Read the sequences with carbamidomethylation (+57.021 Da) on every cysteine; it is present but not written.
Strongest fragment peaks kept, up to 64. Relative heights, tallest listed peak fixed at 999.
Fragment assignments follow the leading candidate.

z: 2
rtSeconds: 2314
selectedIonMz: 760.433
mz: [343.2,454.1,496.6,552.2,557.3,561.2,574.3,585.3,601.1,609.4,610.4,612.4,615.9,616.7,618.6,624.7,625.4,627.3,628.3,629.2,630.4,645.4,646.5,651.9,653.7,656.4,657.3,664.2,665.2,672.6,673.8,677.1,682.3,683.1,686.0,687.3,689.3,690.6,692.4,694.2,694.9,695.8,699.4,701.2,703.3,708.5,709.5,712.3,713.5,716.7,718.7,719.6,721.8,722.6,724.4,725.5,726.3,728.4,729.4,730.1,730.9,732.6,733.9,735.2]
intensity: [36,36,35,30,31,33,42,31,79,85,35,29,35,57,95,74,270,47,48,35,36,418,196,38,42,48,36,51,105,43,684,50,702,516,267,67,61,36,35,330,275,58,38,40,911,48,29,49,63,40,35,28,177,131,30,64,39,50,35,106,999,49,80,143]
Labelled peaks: y(4) (645.4) | y(10)++ (703.3) | b(9)++ (609.4) | y(4) M+1 (646.5)
Peptide call: DKKSFIRWRQR
Estimated confidence: 0.90
Other contenders: nothing close
Theoretical neutral mass: 1518.8532 Da
Intensity explained: 19%
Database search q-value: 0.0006
Taxon: Schizosaccharomyces pombe
Order taken from the database: K2-R7, W8-R9, Q10-R11

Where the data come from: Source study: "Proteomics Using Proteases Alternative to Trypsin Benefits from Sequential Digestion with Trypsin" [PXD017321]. The biological material was derived from Schizosaccharomyces pombe OY26. Acquired on LTQ Orbitrap Elite with CID. Fragment m/z values are accurate only to about 0.5.